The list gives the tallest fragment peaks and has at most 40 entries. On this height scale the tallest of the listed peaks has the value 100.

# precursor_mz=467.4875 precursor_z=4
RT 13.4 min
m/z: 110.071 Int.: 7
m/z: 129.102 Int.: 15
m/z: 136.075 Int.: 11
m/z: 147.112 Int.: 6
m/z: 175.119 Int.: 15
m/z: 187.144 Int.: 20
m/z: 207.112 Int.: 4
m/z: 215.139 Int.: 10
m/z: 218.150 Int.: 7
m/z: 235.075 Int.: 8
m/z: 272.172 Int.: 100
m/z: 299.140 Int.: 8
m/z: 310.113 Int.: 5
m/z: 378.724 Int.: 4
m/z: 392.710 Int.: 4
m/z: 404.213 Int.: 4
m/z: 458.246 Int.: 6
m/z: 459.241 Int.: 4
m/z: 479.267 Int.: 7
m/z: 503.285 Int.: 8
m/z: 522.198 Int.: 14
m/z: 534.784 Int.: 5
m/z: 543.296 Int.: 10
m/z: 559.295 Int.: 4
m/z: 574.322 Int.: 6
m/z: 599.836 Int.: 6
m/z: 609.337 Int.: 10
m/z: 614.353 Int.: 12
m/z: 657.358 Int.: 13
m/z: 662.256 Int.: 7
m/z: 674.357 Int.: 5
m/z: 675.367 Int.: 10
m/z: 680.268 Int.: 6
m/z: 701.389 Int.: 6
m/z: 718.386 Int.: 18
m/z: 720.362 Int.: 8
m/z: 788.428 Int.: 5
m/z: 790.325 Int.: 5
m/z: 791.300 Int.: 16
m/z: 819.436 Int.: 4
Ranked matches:
#1 KSSTVATLQGTPDHGDPR, 0.90
PTMs: none | Monoisotopic mass: 1865.9232 Da | Intensity explained: 43% | Cleavages seen: 6 of 17 | Source protein: Mitotic interactor and substrate of PLK1 (MISP, Q8IVT2) | Measured neutral mass: 1865.921 Da | Stretches of unproven order: K1-T4, L8-D16
Assigned peaks: [(175.119, "y(1)"), (272.172, "y(2)"), (404.213, "b(4)"), (503.285, "b(5)"), (574.322, "b(6)"), (675.367, "b(7)"), (657.358, "b(7)-H2O"), (310.113, "DHG internal"), (522.198, "PDHGD internal"), (110.071, "H immonium")]

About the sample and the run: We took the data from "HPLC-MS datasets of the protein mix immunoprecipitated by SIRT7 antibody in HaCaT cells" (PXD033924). Source organism: Homo sapiens. Experimental condition: strain: HaCaT; material: keratinocyte cell lysate; medium: DMEM with 10% fetal bovine serum. Enzyme: trypsin. Instrument = Orbitrap Fusion; fragmentation = HCD.